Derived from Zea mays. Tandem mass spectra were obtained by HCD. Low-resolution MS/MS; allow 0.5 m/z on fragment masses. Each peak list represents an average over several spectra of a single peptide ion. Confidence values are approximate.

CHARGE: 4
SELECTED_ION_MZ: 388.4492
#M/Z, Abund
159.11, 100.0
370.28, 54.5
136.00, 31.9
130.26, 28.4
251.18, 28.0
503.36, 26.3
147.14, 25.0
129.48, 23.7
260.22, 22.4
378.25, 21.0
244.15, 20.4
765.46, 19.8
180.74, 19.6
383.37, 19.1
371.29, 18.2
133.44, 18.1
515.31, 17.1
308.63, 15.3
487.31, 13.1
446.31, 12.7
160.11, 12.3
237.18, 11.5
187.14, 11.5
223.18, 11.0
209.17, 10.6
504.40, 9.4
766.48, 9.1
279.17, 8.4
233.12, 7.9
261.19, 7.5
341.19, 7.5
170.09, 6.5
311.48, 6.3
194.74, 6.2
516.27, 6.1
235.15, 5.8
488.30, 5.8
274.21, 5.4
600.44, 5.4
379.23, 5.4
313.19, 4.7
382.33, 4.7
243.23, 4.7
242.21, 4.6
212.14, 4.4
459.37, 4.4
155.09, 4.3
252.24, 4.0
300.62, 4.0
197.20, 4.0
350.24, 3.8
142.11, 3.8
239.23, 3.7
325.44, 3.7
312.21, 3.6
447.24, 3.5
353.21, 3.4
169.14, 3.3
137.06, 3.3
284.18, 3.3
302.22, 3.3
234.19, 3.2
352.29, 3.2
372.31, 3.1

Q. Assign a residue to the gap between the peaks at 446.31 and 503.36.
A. The match is glycine (G): gap 57.05, residue mass 57.02.

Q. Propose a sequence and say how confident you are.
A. HLHVYDWPGGELK
Confidence: confident

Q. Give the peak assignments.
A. 136.00 = Imm-Y; 147.14 = y1+; 159.11 = Imm-W; 223.18 = a2+; 242.21 = y2-H2O+; 244.15 = b4++; 251.18 = b2+; 260.22 = y2+; 370.28 = b3-H2O+; 383.37 = b6++; 446.31 = y4+; 447.24 = y4+ iso1; 487.31 = b4+; 488.30 = b4+ iso1; 503.36 = y5+; 504.40 = y5+ iso1; 600.44 = y6+; 765.46 = b6+; 766.48 = b6+ iso1

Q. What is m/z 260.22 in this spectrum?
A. The signal at m/z 260.22 is annotated y2+: the last 2 residues (LK), charge 1+.

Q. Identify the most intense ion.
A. The peak at m/z 159.11 comes from Imm-W, that is, the immonium ion of tryptophan.